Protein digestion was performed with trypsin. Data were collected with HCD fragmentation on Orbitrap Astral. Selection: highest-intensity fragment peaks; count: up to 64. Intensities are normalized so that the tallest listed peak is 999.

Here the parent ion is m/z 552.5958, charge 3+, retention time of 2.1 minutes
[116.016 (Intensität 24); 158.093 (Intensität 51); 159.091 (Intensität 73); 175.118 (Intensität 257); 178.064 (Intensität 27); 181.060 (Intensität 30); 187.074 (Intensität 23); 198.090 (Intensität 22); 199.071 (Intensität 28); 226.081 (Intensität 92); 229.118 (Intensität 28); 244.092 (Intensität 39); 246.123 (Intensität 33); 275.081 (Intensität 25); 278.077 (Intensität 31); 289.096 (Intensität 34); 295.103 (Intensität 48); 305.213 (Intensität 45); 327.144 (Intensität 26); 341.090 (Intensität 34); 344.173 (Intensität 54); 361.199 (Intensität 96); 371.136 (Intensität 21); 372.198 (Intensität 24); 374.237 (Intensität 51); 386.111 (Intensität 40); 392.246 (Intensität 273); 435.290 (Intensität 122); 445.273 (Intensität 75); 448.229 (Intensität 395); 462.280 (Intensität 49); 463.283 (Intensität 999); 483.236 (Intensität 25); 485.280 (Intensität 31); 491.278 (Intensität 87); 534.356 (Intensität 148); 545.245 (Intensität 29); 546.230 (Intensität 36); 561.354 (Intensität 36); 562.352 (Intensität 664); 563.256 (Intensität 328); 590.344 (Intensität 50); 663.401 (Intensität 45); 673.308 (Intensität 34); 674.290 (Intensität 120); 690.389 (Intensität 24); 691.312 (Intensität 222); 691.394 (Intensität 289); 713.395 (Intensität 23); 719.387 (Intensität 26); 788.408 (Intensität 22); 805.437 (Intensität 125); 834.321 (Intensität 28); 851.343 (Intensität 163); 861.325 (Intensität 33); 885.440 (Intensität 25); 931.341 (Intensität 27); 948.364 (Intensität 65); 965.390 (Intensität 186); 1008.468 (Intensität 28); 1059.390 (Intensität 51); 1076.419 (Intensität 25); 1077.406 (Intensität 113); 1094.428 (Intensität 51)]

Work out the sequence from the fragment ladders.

The precursor is at m/z 552.5958, its charge is 3+, and its neutral mass is 1654.766 Da.

y series, read from the C-terminus, beginning at water plus a proton (19.018):
y1 175.118: +156.100 = R
y2 361.199: +186.081 = W
y3 448.229: +87.030 = S
y4 563.256: +115.027 = D
y5 691.312: +128.056 = Q
y6 851.343: +160.031 = C(+57.02)
y7 965.390: +114.047 = N
y8 1094.428: +129.038 = E
Between the last y ion and the whole peptide (MH+): 561.34 = a gap that may be R + T, after taking off the terminal +304.21 (this step gives no order)

b ladder, starting at 1.007 for a proton, read from the N-terminus:
b1 392.246: +391.239 = S with the terminal +304.21
b2 463.283: +71.037 = A
b3 562.352: +99.069 = V
b4 691.394: +129.042 = E
b5 805.437: +114.043 = N

Answer: the peptide is [TMTpro]-SAVENC[Carbamidomethyl]QDSWR, with calculated mass 1654.769 Da.

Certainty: very strong
Fragment assignments:
463.283  b2
562.352  b3
448.229  y3
563.256  y4
691.394  b4
392.246  b1
175.118  y1
691.312  y5
965.390  y7
851.343  y6
534.356  a3
805.437  b5
435.290  a2
674.290  y5-NH3
1077.406  y8-NH3
361.199  y2
226.081  int(EN-H2O)
445.273  b2-H2O
159.091  immonium W
948.364  y7-NH3
344.173  y2-NH3
158.093  y1-NH3
1094.428  y8
305.213  cleaved tag
663.401  a4
244.092  int(EN)
546.230  y4-NH3
673.308  y5-H2O
289.096  int(C[Carbamidomethyl]Q)
545.245  y4-H2O
834.321  y6-NH3
229.118  int(VE)
275.081  int(NC[Carbamidomethyl])
1076.419  y8-H2O
788.408  b5-NH3